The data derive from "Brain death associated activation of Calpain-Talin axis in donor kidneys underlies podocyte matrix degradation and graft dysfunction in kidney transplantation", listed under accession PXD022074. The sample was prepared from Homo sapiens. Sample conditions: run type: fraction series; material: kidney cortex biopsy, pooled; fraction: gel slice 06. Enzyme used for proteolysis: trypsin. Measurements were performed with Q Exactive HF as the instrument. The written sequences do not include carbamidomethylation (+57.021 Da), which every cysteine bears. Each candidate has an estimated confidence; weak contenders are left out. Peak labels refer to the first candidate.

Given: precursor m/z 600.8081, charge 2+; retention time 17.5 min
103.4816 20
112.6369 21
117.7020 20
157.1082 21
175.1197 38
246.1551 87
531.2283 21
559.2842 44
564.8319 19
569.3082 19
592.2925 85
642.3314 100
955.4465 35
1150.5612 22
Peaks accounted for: 157.1082 (y1-H2O); 175.1197 (y1); 246.1551 (y2); 559.2842 (y5); 592.2925 (parent-NH3++); 642.3314 (b6); 955.4465 (b9)
First choice: RQGKGDSPEAR
How sure: 90%
Lower-ranked matches: none found
Monoisotopic mass: 1199.6007 Da
Precursor mass error: +0.8 ppm
Cleavages seen: 3 of 10
Protein match: Vinculin (VCL, P18206)
Organism: Homo sapiens
Order taken from the database: R1-D6, S7-E9